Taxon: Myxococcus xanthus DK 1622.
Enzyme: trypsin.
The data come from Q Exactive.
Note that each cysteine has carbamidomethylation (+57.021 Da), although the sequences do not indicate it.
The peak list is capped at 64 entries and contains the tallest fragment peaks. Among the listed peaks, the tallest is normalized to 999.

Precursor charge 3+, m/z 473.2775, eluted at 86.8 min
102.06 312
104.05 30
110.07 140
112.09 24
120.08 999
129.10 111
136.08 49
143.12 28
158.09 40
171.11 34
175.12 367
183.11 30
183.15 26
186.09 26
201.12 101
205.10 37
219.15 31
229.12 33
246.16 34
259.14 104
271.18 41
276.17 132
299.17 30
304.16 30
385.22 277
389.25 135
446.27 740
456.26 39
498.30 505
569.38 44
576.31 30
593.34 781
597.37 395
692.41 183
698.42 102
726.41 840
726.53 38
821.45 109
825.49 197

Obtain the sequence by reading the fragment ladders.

The 3+ precursor ion, m/z 473.2775, has neutral mass 1416.811 Da.

y fragments, read from the C-terminus, starting with one water and one proton (19.018):
y1 175.12: +156.10 = R
y2 276.17: +101.05 = T
y3 389.25: +113.08 = L/I
y4 446.27: +57.02 = G
y5 593.34: +147.07 = F
y6 692.41: +99.07 = V
y7 821.45: +129.04 = E
From the final y ion to the whole peptide (MH+): 596.37 = an unresolved gap

b ladder from the N-terminus, baseline proton = 1.007:
b ion 385.22: +384.21 = an unresolved gap
b ion 498.30: +113.08 = L/I
b ion 597.37: +99.07 = V
b ion 726.41: +129.04 = E
b ion 825.49: +99.08 = V

From these steps alone: [384.21]LVEVFGLTR. L = Leu or Ile.

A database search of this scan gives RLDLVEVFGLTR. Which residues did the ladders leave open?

RLD weighs 384.212, for the gap of 384.21.
Peptide mass: 1416.809 Da (calculated).

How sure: very strong, 99%
Interpreted peaks:
120.08,F immonium
726.41,b6
593.34,y5
446.27,y4
498.30,b4
597.37,b5
175.12,y1
102.06,E immonium
385.22,b3
825.49,b7
692.41,y6
389.25,y3
276.17,y2
821.45,y7
259.14,y2-NH3
698.42,a6
201.12,int. LD-CO
569.38,a5
158.09,y1-NH3
205.10,int. FG
171.11,int. GL
229.12,int. LD
576.31,y5-NH3
143.12,int. GL-CO
112.09,R-NH3 immonium